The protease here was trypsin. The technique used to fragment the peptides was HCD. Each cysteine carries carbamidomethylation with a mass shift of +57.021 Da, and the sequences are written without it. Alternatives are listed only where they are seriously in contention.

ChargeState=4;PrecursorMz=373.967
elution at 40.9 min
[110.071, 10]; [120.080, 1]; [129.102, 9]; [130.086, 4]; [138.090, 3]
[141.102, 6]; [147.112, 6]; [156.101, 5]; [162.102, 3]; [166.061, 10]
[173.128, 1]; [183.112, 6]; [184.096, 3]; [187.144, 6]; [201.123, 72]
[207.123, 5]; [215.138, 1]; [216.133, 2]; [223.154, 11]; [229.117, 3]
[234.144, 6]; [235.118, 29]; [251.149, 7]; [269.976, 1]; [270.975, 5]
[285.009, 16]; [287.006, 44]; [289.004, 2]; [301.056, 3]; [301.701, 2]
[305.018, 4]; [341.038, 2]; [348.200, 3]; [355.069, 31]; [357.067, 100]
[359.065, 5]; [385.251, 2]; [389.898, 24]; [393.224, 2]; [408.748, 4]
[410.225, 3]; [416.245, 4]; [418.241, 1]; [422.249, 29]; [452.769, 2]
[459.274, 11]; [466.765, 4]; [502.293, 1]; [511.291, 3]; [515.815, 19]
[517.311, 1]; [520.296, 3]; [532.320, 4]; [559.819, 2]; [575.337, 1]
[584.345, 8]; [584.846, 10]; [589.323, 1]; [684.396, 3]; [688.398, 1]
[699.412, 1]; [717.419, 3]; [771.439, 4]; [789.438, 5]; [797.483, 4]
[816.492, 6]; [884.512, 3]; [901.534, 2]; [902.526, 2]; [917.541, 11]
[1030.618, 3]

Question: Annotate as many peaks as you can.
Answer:
y1 147.112
y2 234.144
y5²⁺ 301.701
y6 717.419
y7 816.492
y7²⁺ 408.748
y8 917.541
y8²⁺ 459.274
y9 1030.618
y9²⁺ 515.815
y10²⁺ 584.345
y10³⁺ 389.898
y11³⁺ 422.249
b2 229.117
y1-H2O 129.102
y1-NH3 130.086
y2-H2O 216.133
y4-NH3²⁺ 215.138
y6-H2O 699.412
y10-H2O²⁺ 575.337
a2 201.123
internal-LPH 348.200
immonium H 110.071
y10²⁺ M+1 584.846

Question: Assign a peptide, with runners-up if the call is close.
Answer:
1. DLPHITVDRLVSK - 0.99

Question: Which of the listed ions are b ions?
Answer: b2.